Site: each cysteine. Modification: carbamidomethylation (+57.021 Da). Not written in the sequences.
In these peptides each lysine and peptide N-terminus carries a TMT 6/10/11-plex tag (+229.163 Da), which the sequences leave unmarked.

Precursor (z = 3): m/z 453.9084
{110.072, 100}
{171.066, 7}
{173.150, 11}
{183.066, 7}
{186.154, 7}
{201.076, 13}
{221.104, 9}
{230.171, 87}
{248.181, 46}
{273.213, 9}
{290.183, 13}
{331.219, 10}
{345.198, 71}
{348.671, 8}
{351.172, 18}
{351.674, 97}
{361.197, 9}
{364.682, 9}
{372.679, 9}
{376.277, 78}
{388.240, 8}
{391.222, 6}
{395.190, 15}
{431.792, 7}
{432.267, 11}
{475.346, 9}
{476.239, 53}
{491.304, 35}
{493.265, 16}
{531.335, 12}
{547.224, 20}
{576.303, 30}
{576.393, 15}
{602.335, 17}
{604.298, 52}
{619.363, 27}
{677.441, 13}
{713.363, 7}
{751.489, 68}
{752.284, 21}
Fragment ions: immonium H 110.072; intact tag 230.171; b_1+ 345.198; y_1+ 376.277; b_2+ 476.239; y_2+ 491.304; a_3+ 576.303; y_3-NH3+ 602.335; b_3+ 604.298; y_3+ 619.363
Assignment: N(+0.98)MQHQN(+0.98)K
Probability correct: 99%
Alternatives: none in contention
Modified residues: deamidation on N1 and deamidation on N6; Chemical formula: C51[13C]8H96N14[15N]2O18S; Calculated monoisotopic mass: 1358.7018 Da; Precursor error: +1.1 ppm; Intensity explained: 52%; From protein: Transmembrane and coiled-coil domain-containing protein 3 (Tmco3, Q8BH01); Organism: Mus musculus; Order taken from the database: none

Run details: The sample was taken from Mus musculus. Sample conditions: strain: C57BL/6J; material: pancreatic islets.